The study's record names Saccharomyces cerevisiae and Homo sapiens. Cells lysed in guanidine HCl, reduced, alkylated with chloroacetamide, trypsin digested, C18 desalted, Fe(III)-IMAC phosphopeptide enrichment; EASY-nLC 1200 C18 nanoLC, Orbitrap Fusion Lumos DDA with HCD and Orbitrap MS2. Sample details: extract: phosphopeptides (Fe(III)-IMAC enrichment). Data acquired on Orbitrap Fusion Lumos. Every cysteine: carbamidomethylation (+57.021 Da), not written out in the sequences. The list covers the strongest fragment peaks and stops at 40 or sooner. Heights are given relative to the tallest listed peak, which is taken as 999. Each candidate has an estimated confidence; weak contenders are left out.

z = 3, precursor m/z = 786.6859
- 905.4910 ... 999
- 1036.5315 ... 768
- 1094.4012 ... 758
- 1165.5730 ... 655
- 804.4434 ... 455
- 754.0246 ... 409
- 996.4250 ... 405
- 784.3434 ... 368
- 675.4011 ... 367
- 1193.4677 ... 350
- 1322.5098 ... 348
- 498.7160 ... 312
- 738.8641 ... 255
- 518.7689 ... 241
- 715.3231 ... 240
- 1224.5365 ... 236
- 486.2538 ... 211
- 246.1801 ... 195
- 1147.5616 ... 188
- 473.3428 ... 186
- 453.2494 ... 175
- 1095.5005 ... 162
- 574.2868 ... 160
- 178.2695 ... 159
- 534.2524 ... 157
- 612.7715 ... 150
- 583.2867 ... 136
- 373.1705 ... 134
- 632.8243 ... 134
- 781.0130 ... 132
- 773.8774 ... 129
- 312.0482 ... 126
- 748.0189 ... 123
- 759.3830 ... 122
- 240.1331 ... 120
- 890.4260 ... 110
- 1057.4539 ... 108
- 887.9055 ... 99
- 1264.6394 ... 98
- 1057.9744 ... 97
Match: KEDINDS(+79.97)PDVEMTESDKVVK - 99%
Precursor mass error: +0.6 ppm
Precursor neutral mass: 2357.036 Da
Identified fragments: 246.1801: y2 | 473.3428: y4 | 675.4011: y6 | 804.4434: y7 | 905.4910: y8 | 453.2494: y8++ | 1036.5315: y9 | 518.7689: y9++ | 1165.5730: y10 | 583.2867: y10++ | 1264.6394: y11 | 632.8243: y11++ | 738.8641: y13++ | 373.1705: b3 | 486.2538: b4 | 715.3231: b6 | 1094.4012: b9 | 1193.4677: b10 | 1322.5098: b11 | 1147.5616: y10-H2O | 574.2868: y10-H2O++ | 887.9055: y16-H3PO4++ | 240.1331: b2-H2O | 784.3434: b7-H3PO4 | 996.4250: b9-H3PO4 | 498.7160: b9-H3PO4++ | 1095.5005: b10-H3PO4 | 1224.5365: b11-H3PO4 | 612.7715: b11-H3PO4++ | 754.0246: precursor-H3PO4+++ | 781.0130: precursor-NH3+++